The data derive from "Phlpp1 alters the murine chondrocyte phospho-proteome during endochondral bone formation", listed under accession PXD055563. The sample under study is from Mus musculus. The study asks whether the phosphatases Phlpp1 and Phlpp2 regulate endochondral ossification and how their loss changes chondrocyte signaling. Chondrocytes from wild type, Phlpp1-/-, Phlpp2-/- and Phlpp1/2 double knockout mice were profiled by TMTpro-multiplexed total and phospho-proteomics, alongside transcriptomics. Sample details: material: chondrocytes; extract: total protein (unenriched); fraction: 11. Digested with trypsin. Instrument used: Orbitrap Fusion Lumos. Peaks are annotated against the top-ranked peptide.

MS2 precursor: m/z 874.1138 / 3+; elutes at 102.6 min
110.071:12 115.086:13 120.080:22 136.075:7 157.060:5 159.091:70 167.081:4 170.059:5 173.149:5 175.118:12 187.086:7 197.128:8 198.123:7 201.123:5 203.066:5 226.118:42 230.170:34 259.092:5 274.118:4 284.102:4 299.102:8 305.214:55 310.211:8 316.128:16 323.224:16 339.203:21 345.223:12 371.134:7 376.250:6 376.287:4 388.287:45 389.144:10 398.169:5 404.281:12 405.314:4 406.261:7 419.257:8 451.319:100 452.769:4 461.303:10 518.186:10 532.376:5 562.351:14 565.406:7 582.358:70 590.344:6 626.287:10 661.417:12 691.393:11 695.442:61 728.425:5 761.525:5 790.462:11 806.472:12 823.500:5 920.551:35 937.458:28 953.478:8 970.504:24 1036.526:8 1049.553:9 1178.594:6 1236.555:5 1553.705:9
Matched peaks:
- 451.319: y1
- 582.358: y2
- 695.442: y3
- 823.500: y4
- 920.551: y5
- 203.066: b2
- 389.144: b3
- 518.186: b4
- 1049.553: b6
- 1178.594: b7
- 1553.705: b10
- 806.472: y4-NH3
- 371.134: b3-H2O
- 198.123: PQ-CO internal
- 226.118: PQ internal
- 259.092: EE internal
- 316.128: WE internal
- 339.203: PQL internal
- 532.376: VK(tmtpro) internal
- 562.351: K(tmtpro)E internal
- 661.417: EVK(tmtpro) internal
- 691.393: K(tmtpro)EE internal
- 790.462: EVK(tmtpro)E internal
- 120.080: F immonium
- 159.091: W immonium
- 305.214: cleaved tag
Best hit: SDWEVK(tmtpro)EEMDFPQLMK(tmtpro) (0.99)
Molecular formula: C105[13C]14H184N22[15N]4O35S2
Share of listed intensity explained: 62%
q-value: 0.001
Taxon: Mus musculus
Measured neutral mass: 2619.320 Da
Stretches of unproven order: S1-D2, V5-K6, E8-D10